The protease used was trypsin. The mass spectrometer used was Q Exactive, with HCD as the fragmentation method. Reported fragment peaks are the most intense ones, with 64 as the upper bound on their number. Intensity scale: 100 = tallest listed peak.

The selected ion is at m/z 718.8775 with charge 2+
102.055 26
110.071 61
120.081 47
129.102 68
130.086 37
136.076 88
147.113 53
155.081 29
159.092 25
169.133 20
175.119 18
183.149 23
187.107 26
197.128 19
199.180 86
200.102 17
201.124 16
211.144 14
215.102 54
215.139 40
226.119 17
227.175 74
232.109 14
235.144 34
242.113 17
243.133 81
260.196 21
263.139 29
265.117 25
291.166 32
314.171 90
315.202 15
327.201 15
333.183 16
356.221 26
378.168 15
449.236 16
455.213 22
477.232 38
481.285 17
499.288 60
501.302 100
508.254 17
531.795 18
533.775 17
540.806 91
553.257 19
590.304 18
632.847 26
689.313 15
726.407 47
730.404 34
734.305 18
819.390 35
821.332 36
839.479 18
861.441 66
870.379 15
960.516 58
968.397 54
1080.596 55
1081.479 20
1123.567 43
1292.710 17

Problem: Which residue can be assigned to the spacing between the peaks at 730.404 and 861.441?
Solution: A gap of 131.037 fits methionine (M), residue mass 131.040.

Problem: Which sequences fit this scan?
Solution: VDVYVMTQPLSGK
Certainty: firm, 99%
Alternative assignments: -

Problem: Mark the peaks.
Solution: 501.302 = y5+, 314.171 = b3+, 136.076 = immonium Y, 129.102 = y1-H2O+, 861.441 = y8+, 960.516 = y9+, 215.102 = b2+, 147.113 = y1+, 1123.567 = y10+, 477.232 = b4+, 130.086 = y1-NH3+, 730.404 = y7+, 291.166 = y3+, 187.107 = a2+, 449.236 = a4+, 378.168 = int(DVY)

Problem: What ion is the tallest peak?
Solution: The signal at m/z 501.302 is annotated y5+: the last 5 residues (PLSGK), charge 1+.

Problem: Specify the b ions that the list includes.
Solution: b2, b3 and b4.